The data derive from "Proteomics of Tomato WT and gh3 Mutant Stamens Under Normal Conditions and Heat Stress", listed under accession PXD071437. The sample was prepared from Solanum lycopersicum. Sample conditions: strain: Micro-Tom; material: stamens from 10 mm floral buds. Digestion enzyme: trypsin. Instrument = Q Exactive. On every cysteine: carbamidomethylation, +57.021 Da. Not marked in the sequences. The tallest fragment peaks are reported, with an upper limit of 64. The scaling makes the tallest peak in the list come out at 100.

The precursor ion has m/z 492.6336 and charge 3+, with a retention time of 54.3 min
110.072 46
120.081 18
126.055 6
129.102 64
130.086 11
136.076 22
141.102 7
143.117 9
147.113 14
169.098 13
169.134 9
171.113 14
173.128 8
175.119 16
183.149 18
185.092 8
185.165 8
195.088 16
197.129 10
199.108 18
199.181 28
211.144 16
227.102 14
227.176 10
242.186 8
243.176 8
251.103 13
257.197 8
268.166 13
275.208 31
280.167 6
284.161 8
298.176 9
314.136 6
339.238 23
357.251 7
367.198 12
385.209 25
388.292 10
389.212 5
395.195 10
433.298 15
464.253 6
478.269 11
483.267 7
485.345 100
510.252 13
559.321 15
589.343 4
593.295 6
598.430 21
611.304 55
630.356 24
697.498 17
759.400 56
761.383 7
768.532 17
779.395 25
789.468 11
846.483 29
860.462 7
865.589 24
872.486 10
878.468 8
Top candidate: TPVSPEPAVIPLKK, 0.99
Mods: none
Elemental formula: C69H118N16O19
Precursor mass error: +2.1 ppm
Protein: Alpha-1,4 glucan phosphorylase (PHO1a, A0A3Q7G8G0)
Location: 552-565
Order not fixed by the main ion series: T1-P2, P5-E6
Ions assigned: y1-H2O = 129.102 | y1-NH3 = 130.086 | internal-PA-CO = 141.102 | y1 = 147.113 | internal-PA = 169.098 | internal-PV-CO = 169.134 | a2 = 171.113 | internal-IP-CO = 183.149 | internal-SP = 185.092 | internal-PV = 197.129 | b2 = 199.108 | internal-IP = 211.144 | internal-PE = 227.102 | internal-LK = 242.186 | y4^2+ = 243.176 | y2-H2O = 257.197 | internal-PAV = 268.166 | y2 = 275.208 | b3-H2O = 280.167 | internal-PVS = 284.161 | b3 = 298.176 | internal-SPE = 314.136 | internal-PLK = 339.238 | b4-H2O = 367.198 | b4 = 385.209 | y3 = 388.292 | internal-PEPA = 395.195 | y8^2+ = 433.298 | b5-H2O = 464.253 | y4 = 485.345 | internal-PVSPE = 510.252 | b6-H2O = 593.295 | y5 = 598.430 | b6 = 611.304 | y6 = 697.498 | b8-H2O = 761.383 | y7 = 768.532 | b8 = 779.395 | y8 = 865.589 | b9 = 878.468